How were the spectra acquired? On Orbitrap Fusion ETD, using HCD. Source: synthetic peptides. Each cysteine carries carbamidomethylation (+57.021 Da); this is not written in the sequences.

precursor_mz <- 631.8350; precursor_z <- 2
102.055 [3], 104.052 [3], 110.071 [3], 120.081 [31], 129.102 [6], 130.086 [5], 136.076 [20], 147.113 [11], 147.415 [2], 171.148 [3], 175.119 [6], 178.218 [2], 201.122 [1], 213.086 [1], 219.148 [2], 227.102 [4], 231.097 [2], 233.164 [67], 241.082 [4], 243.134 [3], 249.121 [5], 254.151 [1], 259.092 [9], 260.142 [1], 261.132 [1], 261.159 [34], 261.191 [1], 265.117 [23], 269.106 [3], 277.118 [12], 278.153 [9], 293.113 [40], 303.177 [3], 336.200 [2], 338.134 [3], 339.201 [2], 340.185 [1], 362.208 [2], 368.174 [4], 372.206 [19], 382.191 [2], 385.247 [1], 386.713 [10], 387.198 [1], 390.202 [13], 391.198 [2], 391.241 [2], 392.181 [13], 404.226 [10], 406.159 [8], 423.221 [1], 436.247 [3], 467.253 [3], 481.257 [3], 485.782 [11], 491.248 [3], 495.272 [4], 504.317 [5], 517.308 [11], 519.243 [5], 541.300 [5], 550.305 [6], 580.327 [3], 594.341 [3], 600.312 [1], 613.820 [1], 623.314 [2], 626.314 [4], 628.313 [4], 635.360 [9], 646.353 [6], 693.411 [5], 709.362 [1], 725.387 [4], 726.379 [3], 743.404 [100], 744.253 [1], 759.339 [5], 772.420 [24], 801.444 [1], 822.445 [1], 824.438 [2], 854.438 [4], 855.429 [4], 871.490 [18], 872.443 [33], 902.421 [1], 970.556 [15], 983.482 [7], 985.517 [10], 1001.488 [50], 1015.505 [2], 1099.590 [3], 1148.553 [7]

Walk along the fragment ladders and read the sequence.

Precursor: m/z 631.8350; charge: 2+; neutral mass: 1261.655 Da.

y ions, from the C-terminus, starting at water plus a proton (19.018):
y1 147.113: +128.095 = K
y2 278.153: +131.040 = M
y3 391.241: +113.088 = L/I
y4 504.317: +113.076 = L/I
y5 635.360: +131.043 = M
y6 772.420: +137.060 = H
y7 871.490: +99.070 = V
y8 970.556: +99.066 = V
y9 1099.590: +129.034 = E
From the final y ion to the whole peptide (MH+): 163.07 = Y

Take a proton (1.007) as the start and read the b series from the N-terminus:
b2 293.113: +292.106 = a gap that fits E + Y (order open)
b3 392.181: +99.068 = V
b4 491.248: +99.067 = V
b5 628.313: +137.065 = H
b? 985.517: +357.204 = residues left unassigned
Last b -> MH+ - H2O (whole peptide): 259.14 = a gap that fits K + M (order open)

The matched peptide reads YEVVHMLLMK and has a calculated mass of 1261.656 Da. The mass differences alone cannot distinguish L from I.

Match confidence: 99%
Fragment annotation:
147.11  y1 +K
278.15  y2 +M
391.24  y3 +L
504.32  y4 +L
635.36  y5 +M
772.42  y6 +H
386.71  y6^2+
871.49  y7 +V
436.25  y7^2+
970.56  y8 +V
485.78  y8^2+
1099.59  y9 +E
550.31  y9^2+
293.11  b2 +YE
392.18  b3 +V
491.25  b4 +V
628.31  b5 +H
985.52  b8 +MLL
129.10  y1-H2O
130.09  y1-NH3
260.14  y2-H2O
541.30  y9-H2O^2+
265.12  a2
600.31  a5
336.20  int. VVH
368.17  int. VHM
382.19  int. HML
481.26  int. VHML
495.27  int. HMLL
102.06  imm E
104.05  imm M
110.07  imm H
136.08  imm Y
Probably mixed in: LFEEPELTQR, charge 2, m/z 631.32; its peaks: y1 175.12, b2 261.16, y2 303.18, b3 390.20, y3 404.23, y4 517.31, b4 519.24, y5 646.35, y6 743.40, y7 872.44, y8 1001.49, y9 1148.55